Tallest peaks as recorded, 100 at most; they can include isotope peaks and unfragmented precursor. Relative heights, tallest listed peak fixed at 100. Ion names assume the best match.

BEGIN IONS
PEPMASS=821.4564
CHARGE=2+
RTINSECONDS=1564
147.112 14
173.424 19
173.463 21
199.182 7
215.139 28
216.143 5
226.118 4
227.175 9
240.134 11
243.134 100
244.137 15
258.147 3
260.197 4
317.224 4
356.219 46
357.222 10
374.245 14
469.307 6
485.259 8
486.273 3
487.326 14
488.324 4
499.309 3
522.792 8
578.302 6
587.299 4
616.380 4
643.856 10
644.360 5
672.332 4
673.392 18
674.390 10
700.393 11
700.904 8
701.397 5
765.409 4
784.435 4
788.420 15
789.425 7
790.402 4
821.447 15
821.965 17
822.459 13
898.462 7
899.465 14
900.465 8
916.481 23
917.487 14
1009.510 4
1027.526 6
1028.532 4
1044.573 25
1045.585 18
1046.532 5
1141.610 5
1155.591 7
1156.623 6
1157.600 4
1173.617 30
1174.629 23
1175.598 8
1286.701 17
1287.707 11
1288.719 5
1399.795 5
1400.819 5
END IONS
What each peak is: 147.11 y1 +K; 260.20 y2 +I; 317.22 y3 +G; 374.25 y4 +G; 487.33 y5 +L; 616.38 y6 +E; 673.39 y7 +G; 788.42 y8 +D; 916.48 y9 +Q; 1044.57 y10 +K; 522.79 y10++; 1173.62 y11 +E; 1286.70 y12 +I; 643.86 y12++; 1399.80 y13 +I; 700.39 y13++; 243.13 b2 +IE; 356.22 b3 +I; 469.31 b4 +I; 485.26 b8++; 1155.59 b10 +GE; 578.30 b10++; 898.46 y9-H2O; 899.47 y9-NH3; 1009.51 b9-NH3; 215.14 a2; 199.18 int II-CO; 227.18 int II; 240.13 int EK-H2O; 258.15 int EK; 216.14 a2 M+1; 244.14 b2 M+1; 357.22 b3 M+1; 644.36 y12++ M+1; 674.39 y7 M+1; 789.43 y8 M+1; 900.47 y9-NH3 M+1; 917.49 y9 M+1; 1045.59 y10 M+1; 1174.63 y11 M+1; 1287.71 y12 M+1; 1288.72 y12 M+2
Call: IEIIEKQDGELGGIK (high, 99%)
Calculated mass: 1640.8985 Da | Precursor error: -0.2 ppm | Bonds covered: 13 of 14 | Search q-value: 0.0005 | Protein match: Peptide chain release factor 1 (prfA, D5RBT8) | Residues: 153-167 | Species: Fusobacterium nucleatum | Observed mass: 1640.898 Da | Residues the ladder does not order: I1-E2

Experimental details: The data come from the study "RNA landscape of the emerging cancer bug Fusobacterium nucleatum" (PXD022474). In terms of species, the sample is from Fusobacterium nucleatum subsp. nucleatum ATCC 23726. Sample conditions: strain: ATCC 23726. Digestion protease: trypsin. MS2 spectra: HCD, acquired on Orbitrap Fusion.